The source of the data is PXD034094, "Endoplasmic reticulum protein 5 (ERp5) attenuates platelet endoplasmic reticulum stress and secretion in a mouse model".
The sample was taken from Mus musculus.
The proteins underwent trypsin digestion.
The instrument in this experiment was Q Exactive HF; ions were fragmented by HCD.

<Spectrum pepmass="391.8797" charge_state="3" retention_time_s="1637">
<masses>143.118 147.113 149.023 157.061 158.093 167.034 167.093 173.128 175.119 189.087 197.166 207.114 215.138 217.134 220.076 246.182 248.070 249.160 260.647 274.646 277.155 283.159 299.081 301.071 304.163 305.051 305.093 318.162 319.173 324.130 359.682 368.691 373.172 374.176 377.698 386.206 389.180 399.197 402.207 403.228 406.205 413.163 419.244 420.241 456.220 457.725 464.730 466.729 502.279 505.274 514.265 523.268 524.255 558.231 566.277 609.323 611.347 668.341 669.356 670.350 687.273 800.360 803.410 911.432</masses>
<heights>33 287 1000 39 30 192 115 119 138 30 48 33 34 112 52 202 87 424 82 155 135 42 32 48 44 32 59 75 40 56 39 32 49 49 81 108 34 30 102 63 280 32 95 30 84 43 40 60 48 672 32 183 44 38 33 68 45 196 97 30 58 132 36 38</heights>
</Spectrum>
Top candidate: KIEH[Carbamidomethyl]SFEVK - 0.90
Formula: C53H84N14O16
Share of listed intensity explained: 23%
Bond coverage: 6 of 8
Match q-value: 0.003
Neutral mass: 1172.617 Da
Interpreted peaks: [(147.113, "y1"), (246.182, "y2"), (609.323, "y5"), (803.410, "y6"), (402.207, "y6²⁺"), (466.729, "y7²⁺"), (523.268, "y8²⁺"), (283.159, "b4²⁺"), (464.730, "b7²⁺"), (514.265, "b8²⁺"), (457.725, "y7-H2O²⁺"), (274.646, "b4-NH3²⁺"), (318.162, "b5-NH3²⁺"), (911.432, "b7-NH3"), (456.220, "b7-NH3²⁺"), (386.206, "parent-NH3³⁺"), (558.231, "int. EH[Carbamidomethyl]SF")]